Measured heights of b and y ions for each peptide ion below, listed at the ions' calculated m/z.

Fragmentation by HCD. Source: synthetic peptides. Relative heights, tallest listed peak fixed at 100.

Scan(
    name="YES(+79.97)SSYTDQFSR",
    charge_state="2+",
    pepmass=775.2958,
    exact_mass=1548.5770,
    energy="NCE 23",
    peaks=[
    (175.119,13,"y1"),
    (262.151,37,"y2"),
    (293.113,87,"b2"),
    (409.219,35,"y3"),
    (460.112,37,"b3"),
    (537.278,30,"y4"),
    (629.243,12,"y10^2+"),
    (634.176,14,"b5"),
    (652.305,48,"y5"),
    (693.764,19,"y11^2+"),
    (753.353,100,"y6"),
    (797.239,8,"b6"),
    (916.416,88,"y7"),
    (1003.448,63,"y8"),
    (1013.314,15,"b8"),
    (1090.480,44,"y9"),
    (1257.478,84,"y10"),
    (1288.441,6,"b10")
]
)

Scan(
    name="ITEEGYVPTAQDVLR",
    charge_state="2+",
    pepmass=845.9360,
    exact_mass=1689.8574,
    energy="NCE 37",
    peaks=[
    (175.119,12,"y1"),
    (215.139,6,"b2"),
    (288.203,3,"y2"),
    (344.182,1,"b3"),
    (387.271,16,"y3"),
    (473.224,1,"b4"),
    (502.298,3,"y4"),
    (630.357,2,"y5"),
    (701.394,4,"y6"),
    (802.442,5,"y7"),
    (899.495,100,"y8"),
    (998.563,20,"y9"),
    (1161.626,8,"y10"),
    (1218.648,15,"y11"),
    (1347.690,5,"y12"),
    (1476.733,3,"y13")
]
)

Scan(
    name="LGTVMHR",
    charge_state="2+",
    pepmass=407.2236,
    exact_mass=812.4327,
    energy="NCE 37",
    peaks=[
    (171.113,24,"b2"),
    (175.119,86,"y1"),
    (271.647,8,"y4^2+"),
    (272.160,10,"b3"),
    (312.178,37,"y2"),
    (443.218,100,"y3"),
    (542.287,42,"y4"),
    (643.334,26,"y5"),
    (700.356,78,"y6")
]
)

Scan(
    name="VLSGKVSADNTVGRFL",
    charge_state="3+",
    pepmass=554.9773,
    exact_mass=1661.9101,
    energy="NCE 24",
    peaks=[
    (132.102,1,"y1"),
    (213.160,35,"b2"),
    (279.170,1,"y2"),
    (296.184,4,"y5^2+"),
    (300.192,2,"b3"),
    (346.708,2,"y6^2+"),
    (435.271,1,"y3"),
    (486.261,2,"b10^2+"),
    (492.293,39,"y4"),
    (536.785,9,"b11^2+"),
    (584.377,1,"b6"),
    (591.361,25,"y5"),
    (653.859,1,"y12^2+"),
    (682.370,5,"y13^2+"),
    (692.409,6,"y6"),
    (725.886,100,"y14^2+"),
    (766.415,1,"b15^2+"),
    (782.428,15,"y15^2+"),
    (806.452,3,"y7"),
    (857.473,4,"b9"),
    (921.479,1,"y8"),
    (971.516,3,"b10"),
    (1072.563,2,"b11"),
    (1079.548,3,"y10"),
    (1178.616,1,"y11")
]
)

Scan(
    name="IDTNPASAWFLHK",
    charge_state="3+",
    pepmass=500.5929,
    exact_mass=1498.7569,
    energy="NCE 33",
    peaks=[
    (147.113,22,"y1"),
    (229.118,49,"b2"),
    (284.172,50,"y2"),
    (330.166,6,"b3"),
    (365.705,4,"y5^2+"),
    (397.256,24,"y3"),
    (444.209,40,"b4"),
    (444.740,7,"y7^2+"),
    (480.259,6,"y8^2+"),
    (528.785,99,"y9^2+"),
    (541.262,15,"b5"),
    (544.324,35,"y4"),
    (585.806,13,"y10^2+"),
    (693.844,3,"y12^2+"),
    (730.404,42,"y5"),
    (801.441,30,"y6"),
    (888.473,100,"y7"),
    (959.510,33,"y8"),
    (1056.562,89,"y9"),
    (1170.605,3,"y10")
]
)

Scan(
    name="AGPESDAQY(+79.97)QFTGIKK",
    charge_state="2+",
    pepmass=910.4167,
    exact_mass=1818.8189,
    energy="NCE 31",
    peaks=[
    (129.066,2,"b2"),
    (147.113,15,"y1"),
    (226.119,20,"b3"),
    (275.208,41,"y2"),
    (355.161,21,"b4"),
    (388.292,5,"y3"),
    (442.193,9,"b5"),
    (445.313,38,"y4"),
    (546.361,29,"y5"),
    (557.220,17,"b6"),
    (628.257,12,"b7"),
    (632.310,8,"y10^2+"),
    (689.824,9,"y11^2+"),
    (693.429,26,"y6"),
    (733.340,29,"y12^2+"),
    (756.316,8,"b8"),
    (821.488,19,"y7"),
    (846.387,100,"y14^2+"),
    (874.898,35,"y15^2+"),
    (999.346,7,"b9"),
    (1064.518,40,"y8"),
    (1127.404,8,"b10"),
    (1192.576,26,"y9"),
    (1263.613,60,"y10"),
    (1274.473,3,"b11"),
    (1378.640,38,"y11"),
    (1465.672,41,"y12"),
    (1594.715,4,"y13")
]
)

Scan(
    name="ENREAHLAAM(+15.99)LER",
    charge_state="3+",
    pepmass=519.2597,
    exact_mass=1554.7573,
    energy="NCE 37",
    peaks=[
    (175.119,25,"y1"),
    (304.162,5,"y2"),
    (369.170,100,"b6^2+"),
    (400.194,5,"b3"),
    (417.246,12,"y3"),
    (425.712,24,"b7^2+"),
    (461.230,18,"b8^2+"),
    (478.753,1,"y8^2+"),
    (496.749,12,"b9^2+"),
    (529.237,13,"b4"),
    (564.281,7,"y4"),
    (570.267,4,"b10^2+"),
    (600.274,46,"b5"),
    (635.318,18,"y5"),
    (691.330,4,"b12^2+"),
    (706.355,25,"y6"),
    (737.333,51,"b6"),
    (819.439,7,"y7")
]
)

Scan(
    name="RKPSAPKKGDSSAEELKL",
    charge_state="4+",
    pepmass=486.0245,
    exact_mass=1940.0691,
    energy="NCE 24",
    peaks=[
    (132.102,45,"y1"),
    (235.148,5,"b4^2+"),
    (260.197,27,"y2"),
    (270.666,9,"b5^2+"),
    (285.203,3,"b2"),
    (298.527,3,"b8^3+"),
    (351.705,8,"y6^2+"),
    (355.877,26,"b10^3+"),
    (373.281,24,"y3"),
    (384.888,6,"b11^3+"),
    (413.898,23,"b12^3+"),
    (437.577,55,"b13^3+"),
    (467.924,14,"y13^3+"),
    (480.592,71,"b14^3+"),
    (502.324,20,"y4"),
    (523.606,100,"b15^3+"),
    (533.312,11,"b10^2+"),
    (540.325,15,"b5"),
    (552.965,6,"y16^3+"),
    (561.300,48,"b16^3+"),
    (603.999,23,"b17^3+"),
    (620.344,17,"b12^2+"),
    (631.366,33,"y5"),
    (655.862,18,"b13^2+"),
    (701.383,15,"y13^2+"),
    (702.403,17,"y6"),
    (720.384,11,"b14^2+"),
    (784.905,32,"b15^2+"),
    (841.447,15,"b16^2+"),
    (876.467,6,"y8")
]
)